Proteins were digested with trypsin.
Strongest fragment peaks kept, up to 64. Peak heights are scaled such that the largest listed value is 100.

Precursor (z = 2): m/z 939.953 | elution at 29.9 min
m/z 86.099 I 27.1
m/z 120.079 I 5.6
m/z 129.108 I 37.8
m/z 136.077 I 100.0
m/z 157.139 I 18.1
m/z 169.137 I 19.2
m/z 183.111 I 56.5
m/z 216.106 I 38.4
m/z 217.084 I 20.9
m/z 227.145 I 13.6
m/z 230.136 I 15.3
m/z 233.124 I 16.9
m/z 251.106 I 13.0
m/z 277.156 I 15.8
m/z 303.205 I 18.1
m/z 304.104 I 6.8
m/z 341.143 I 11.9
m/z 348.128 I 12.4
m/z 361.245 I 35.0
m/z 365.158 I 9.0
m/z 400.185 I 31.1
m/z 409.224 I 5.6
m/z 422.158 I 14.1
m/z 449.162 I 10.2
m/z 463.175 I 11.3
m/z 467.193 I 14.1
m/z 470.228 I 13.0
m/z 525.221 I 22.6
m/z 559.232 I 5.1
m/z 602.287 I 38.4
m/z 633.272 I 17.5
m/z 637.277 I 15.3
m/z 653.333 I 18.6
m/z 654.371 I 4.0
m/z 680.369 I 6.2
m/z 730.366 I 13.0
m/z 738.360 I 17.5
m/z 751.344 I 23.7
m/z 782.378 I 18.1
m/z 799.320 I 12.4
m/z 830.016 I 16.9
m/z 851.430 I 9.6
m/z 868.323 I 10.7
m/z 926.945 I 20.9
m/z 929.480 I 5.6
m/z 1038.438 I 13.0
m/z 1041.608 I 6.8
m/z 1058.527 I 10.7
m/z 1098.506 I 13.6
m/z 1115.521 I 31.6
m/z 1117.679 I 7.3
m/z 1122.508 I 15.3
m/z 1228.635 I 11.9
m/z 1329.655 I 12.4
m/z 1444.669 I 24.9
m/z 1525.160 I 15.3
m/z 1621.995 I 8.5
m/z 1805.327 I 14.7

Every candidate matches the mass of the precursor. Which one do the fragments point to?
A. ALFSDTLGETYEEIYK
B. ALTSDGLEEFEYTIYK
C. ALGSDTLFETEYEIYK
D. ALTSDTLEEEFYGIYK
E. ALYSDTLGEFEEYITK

ALYSDTLGEFEEYITK, candidate E.

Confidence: confident, 99%
Ion assignments:
361.245 y3
653.333 y5
782.378 y6
929.480 y7
1058.527 y8
1115.521 y9
1228.635 y10
1329.655 y11
1444.669 y12
1098.506 y9-NH3
633.272 b6-H2O
157.139 a2
422.158 internal-EEY
463.175 internal-GEFE
120.079 immonium F
136.077 immonium Y